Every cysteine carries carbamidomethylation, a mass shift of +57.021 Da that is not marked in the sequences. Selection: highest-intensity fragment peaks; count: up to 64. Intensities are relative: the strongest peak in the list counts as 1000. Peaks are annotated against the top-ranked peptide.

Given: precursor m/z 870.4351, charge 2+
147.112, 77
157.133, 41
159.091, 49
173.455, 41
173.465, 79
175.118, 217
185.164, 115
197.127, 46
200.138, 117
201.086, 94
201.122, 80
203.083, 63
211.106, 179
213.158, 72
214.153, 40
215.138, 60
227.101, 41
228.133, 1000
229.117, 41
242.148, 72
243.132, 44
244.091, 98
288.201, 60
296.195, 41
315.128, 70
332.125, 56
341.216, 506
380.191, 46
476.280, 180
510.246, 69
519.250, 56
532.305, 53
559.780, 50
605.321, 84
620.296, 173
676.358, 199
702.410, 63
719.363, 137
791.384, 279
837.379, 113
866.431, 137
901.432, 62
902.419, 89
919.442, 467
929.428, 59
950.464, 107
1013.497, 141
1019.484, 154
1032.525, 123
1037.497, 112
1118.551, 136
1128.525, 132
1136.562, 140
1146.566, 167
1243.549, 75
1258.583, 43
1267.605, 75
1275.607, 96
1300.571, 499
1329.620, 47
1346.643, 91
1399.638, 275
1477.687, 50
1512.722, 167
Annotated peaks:
175.118	y1
519.250	y4
620.296	y5
719.363	y6
866.431	y7
1013.497	y8
1128.525	y9
1243.549	y10
1300.571	y11
1399.638	y12
1512.722	y13
228.133	b2
341.216	b3
211.106	b2-17
200.138	a2
185.164	int LV-28
201.122	int VT
213.158	int LV
214.153	int QL-28
242.148	int QL
Candidate sequences:
* VQLVGDDFFVTNTER 99%
Mods: none; Matched intensity: 50%; Bonds covered: 11 of 14; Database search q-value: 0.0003; Neutral mass: 1738.856 Da

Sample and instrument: Conditions of this sample: organism: mouse gut microbiome with Escherichia coli spike-in; material: feces peptides spiked with E. coli peptides; treatment: 13C-labeled E. coli peptide spike-in; dose: 50 atom% 13C. Proteins were cut into peptides with trypsin. The mass spectrometer used was Orbitrap Fusion, with HCD as the fragmentation method.